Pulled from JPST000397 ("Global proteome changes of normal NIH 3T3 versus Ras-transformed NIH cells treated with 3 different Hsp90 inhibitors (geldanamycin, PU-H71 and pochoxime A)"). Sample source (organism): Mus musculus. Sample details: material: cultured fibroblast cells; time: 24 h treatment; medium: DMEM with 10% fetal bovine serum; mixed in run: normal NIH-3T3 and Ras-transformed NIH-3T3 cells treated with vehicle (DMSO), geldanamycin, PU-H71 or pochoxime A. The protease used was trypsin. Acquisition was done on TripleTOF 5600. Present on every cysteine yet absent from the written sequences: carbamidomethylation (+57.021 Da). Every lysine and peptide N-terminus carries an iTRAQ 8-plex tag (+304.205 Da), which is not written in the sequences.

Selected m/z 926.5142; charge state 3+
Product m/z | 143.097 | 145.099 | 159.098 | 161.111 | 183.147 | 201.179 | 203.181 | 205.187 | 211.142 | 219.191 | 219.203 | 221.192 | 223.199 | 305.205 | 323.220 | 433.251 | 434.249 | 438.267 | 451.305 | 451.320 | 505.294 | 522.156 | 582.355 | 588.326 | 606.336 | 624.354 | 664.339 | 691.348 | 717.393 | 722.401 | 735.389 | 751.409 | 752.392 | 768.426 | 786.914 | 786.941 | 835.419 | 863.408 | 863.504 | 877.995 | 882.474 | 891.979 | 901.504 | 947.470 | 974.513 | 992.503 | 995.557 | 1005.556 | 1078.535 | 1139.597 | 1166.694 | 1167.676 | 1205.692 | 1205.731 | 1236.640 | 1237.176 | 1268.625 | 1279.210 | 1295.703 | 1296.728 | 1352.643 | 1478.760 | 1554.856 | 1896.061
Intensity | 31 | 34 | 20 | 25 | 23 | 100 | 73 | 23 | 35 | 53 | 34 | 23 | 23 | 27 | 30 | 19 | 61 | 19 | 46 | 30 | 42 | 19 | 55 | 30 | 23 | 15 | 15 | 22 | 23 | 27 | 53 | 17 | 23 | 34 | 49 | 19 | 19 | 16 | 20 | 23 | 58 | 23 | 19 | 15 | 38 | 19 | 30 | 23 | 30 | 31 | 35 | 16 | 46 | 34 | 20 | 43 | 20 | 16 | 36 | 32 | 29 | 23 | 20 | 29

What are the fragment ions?
451.320 y1 +K | 582.355 y2 +M | 768.426 y3 +W | 882.474 y4 +N | 995.557 y5 +L | 1205.692 y7 +PL | 434.249 b1 +E | 505.294 b2 +A | 606.336 b3 +T | 735.389 b4 +E | 1167.676 b5 +K | 1296.728 b6 +E | 722.401 b7^2 +F | 786.914 b8^2 +E | 891.979 b10^2 +PL | 1896.061 b11 +L | 1005.556 b12^2 +N | 751.409 y3-NH3 | 588.326 b3-H2O | 1554.856 b8-H2O | 438.267 internal-PLLN

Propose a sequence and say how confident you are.
EATEKEFEPLLNWMK
P(correct): 0.99
Alternative assignments: none

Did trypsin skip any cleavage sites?
Cleavage did not occur after K5; the total is 1.

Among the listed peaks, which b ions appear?
b1, b2, b3, b4, b5, b6, b7, b8, b10, b11 and b12.

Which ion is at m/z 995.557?
The identity of the m/z 995.557 peak is y5: the last 5 residues (LNWMK), charge 1+.

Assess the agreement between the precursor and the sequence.
Using the theoretical m/z of 926.5152, one obtains an error of -1.1 ppm.